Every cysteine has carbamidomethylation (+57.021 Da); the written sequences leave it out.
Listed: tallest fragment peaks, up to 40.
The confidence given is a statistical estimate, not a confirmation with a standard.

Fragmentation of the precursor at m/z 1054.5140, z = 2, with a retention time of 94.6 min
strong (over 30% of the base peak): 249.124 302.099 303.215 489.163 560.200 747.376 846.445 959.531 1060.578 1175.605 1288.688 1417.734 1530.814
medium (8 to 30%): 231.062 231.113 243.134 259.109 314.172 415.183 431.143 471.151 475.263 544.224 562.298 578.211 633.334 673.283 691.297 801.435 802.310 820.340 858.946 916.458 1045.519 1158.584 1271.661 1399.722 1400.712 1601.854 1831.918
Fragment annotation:
303.215 y2+ +RK
475.263 y4+ +GD
562.298 y5+ +S
633.334 y6+ +A
747.376 y7+ +N
846.445 y8+ +V
959.531 y9+ +I
1060.578 y10+ +T
1175.605 y11+ +D
1288.688 y12+ +L
1417.734 y13+ +E
1530.814 y14+ +L
1601.854 y15+ +A
801.435 y15++
858.946 y16++ +D
1831.918 y17+ +N[Deamidated]
916.458 y17++
578.211 b5+
691.297 b6+ +L
820.340 b7+ +E
1158.584 y11-NH3+
1271.661 y12-NH3+
1399.722 y13-H2O+
1400.712 y13-NH3+
259.109 b2-H2O+
489.163 b4-H2O+
560.200 b5-H2O+
673.283 b6-H2O+
249.124 a2+
231.062 internal N[Deamidated]D
243.134 internal LE
302.099 internal N[Deamidated]DA
314.172 internal ALE
415.183 internal N[Deamidated]DAL
Interpretation: EFN[Deamidated]DALELDTIVNASGDRK
Probability: 99%
Chemical formula: C89H142N24O35
Explained intensity: 92%
Cleavages seen: 15 of 18
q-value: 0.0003
Protein match: 30K protein 7 (693043, H9B440)
Neutral mass: 2107.013 Da

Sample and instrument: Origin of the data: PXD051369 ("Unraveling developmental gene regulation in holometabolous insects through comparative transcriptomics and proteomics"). Taxon: Bombyx mori. Conditions of this sample: material: whole animal; time: pupa, day 3 post-pupation; stage: pupa. The peptides result from digestion with trypsin. These are HCD spectra acquired on Orbitrap Exploris 480.